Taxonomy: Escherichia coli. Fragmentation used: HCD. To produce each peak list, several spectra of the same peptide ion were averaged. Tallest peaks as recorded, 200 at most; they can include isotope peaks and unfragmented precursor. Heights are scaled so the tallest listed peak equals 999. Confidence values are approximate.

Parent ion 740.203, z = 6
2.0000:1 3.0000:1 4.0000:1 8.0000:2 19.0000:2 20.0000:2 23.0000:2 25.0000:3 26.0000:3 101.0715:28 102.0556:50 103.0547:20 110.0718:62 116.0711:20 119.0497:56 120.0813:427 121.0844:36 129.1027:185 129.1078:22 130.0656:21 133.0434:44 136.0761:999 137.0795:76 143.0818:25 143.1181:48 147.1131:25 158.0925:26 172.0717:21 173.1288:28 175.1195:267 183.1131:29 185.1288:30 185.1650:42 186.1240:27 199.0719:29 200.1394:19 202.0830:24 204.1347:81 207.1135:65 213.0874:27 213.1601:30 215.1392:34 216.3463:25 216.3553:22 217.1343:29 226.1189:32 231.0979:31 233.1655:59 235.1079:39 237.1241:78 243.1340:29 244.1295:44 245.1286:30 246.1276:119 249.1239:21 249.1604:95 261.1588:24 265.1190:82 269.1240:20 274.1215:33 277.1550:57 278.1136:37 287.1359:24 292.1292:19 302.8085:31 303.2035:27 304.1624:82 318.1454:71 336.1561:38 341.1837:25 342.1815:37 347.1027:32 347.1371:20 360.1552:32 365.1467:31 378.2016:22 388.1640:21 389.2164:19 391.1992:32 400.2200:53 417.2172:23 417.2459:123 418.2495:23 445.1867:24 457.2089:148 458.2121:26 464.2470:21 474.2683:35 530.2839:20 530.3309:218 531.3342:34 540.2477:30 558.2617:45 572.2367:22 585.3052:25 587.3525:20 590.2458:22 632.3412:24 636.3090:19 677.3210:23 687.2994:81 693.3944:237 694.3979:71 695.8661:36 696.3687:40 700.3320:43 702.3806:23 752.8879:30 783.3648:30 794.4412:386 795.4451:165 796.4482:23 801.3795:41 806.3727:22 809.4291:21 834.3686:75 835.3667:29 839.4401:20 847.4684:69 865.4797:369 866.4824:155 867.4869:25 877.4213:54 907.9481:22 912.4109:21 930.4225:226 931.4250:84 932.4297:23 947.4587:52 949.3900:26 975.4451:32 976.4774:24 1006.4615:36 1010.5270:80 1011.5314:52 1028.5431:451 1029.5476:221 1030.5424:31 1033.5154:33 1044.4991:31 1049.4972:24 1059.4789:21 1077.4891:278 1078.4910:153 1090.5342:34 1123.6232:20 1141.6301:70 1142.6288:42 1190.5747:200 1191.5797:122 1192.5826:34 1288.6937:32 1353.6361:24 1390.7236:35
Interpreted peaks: 147.1131 y(1), 204.1347 y(2), 303.2035 y(3), 702.3806 y(7), 839.4401 y(8), 1033.5154 y(10), 1390.7236 y(13), 695.8661 y(13)²⁺, 464.2470 y(13)³⁺, 752.8879 y(14)²⁺, 809.4291 y(15)²⁺, 274.1215 b(2), 388.1640 b(3), 445.1867 b(4), 129.1027 y(1)-H2O, 186.1240 y(2)-H2O, 133.0434 a(1), 246.1276 a(2), 269.1240 internal TAN-H2O, 287.1359 internal TAN, 347.1027 internal C(cam)EG, 347.1371 internal YNS-H2O, 365.1467 internal YNS, 378.2016 internal TYL, 391.1992 internal YLN, 400.2200 internal ITAN, 540.2477 internal YVYN, 102.0556 imm(E), 110.0718 imm(H), 120.0813 imm(F), 136.0761 imm(Y), 121.0844 imm(F) M+1, 137.0795 imm(Y) M+1, 696.3687 y(13)²⁺ M+1
Hits:
* C(cam)INGITANKEVC(cam)EGYVYNSIGIVTYLNPFIGHHNGDIVGK: 0.90
Formula: C197H303N53O60S2
Calculated mass: 4435.1729 Da
Explained intensity: 28%
Bonds covered: 12 of 39
From protein: Aspartate ammonia-lyase (aspA, P0AC38)
Protein positions: 390-429
Species: Escherichia coli